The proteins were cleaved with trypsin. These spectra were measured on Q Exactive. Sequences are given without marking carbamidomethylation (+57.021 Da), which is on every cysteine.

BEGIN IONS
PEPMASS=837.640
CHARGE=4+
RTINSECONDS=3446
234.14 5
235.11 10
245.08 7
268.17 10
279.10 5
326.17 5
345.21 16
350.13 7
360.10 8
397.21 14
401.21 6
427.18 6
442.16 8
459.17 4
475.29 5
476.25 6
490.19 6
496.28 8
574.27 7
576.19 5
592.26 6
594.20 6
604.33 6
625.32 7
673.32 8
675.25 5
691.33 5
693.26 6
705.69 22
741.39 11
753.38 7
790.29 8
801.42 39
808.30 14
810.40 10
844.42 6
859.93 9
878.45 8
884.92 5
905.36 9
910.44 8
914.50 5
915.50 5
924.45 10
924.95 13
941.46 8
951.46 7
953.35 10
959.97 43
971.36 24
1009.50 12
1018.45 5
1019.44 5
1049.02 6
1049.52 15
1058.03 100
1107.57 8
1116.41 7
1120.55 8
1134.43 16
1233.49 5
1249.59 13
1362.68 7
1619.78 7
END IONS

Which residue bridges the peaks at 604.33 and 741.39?
A residue mass of 137.06, that of histidine (H), matches the observed gap of 137.06.

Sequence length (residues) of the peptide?
A total of 28 residues.

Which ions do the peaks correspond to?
{"y2 +SK": 234.14, "y4 +QI": 475.29, "y5 +E": 604.33, "y6 +H": 741.39, "y7 +H": 878.45, "y9 +NQ": 1120.55, "y10 +E": 1249.59, "y11 +I": 1362.68, "y13 +EQ": 1619.78, "y13(2+)": 810.40, "y14(2+) +V": 859.93, "y15(2+) +E": 924.45, "y16(2+) +A": 959.97, "y17(2+) +V": 1009.50, "y18(2+) +P": 1058.03, "y18(3+)": 705.69, "y19(2+) +V": 1107.57, "b2 +SF": 235.11, "b3 +D": 350.13, "b7": 808.30, "b8 +Y": 971.36, "b9 +Y": 1134.43, "b10 +V": 1233.49, "y16-17(2+)": 951.46, "y18-18(2+)": 1049.02, "y18-17(2+)": 1049.52, "b7-18": 790.29, "b8-18": 953.35, "internal DE": 245.08, "internal PVA": 268.17, "internal DY": 279.10, "internal DED": 360.10, "internal PVAE": 397.21, "internal DYY": 442.16, "internal DEDV": 459.17, "internal PVAEV": 496.28, "internal PVAEVE": 625.32, "y15(2+) iso1": 924.95}

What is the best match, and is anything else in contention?
SFDEDVDYYVPVAEVEQIENQHHEQISK
Reliability: very strong